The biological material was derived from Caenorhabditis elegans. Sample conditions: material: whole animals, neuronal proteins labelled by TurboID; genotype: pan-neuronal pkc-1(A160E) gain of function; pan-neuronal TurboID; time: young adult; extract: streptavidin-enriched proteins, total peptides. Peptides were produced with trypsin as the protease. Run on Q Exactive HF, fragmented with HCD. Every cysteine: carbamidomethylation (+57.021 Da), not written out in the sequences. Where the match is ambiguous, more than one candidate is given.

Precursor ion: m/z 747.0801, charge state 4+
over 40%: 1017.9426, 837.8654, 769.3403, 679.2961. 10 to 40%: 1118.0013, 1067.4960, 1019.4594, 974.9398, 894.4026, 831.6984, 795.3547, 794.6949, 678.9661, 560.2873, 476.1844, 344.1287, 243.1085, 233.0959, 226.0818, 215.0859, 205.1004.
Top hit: MTENQFTVSCLHGDMDQAERDTIMR, probability 0.90
Mods: only the fixed ones
Chemical formula: C120H193N37O44S4
Calculated monoisotopic mass: 2984.2885 Da
Matched intensity: 73%
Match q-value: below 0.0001
Observed mass: 2984.291 Da
Order taken from the database: M1-T2, E3-N4, S9-C10, G13-D16, Q17-R25
Interpreted peaks:
560.2873  y9²⁺
769.3403  y13²⁺
837.8654  y14²⁺
894.4026  y15²⁺
1017.9426  y17²⁺
678.9661  y17³⁺
1067.4960  y18²⁺
1118.0013  y19²⁺
794.6949  y20³⁺
233.0959  b2
476.1844  b4
215.0859  b2-H2O
344.1287  b3-H2O
205.1004  a2
243.1085  internal NQ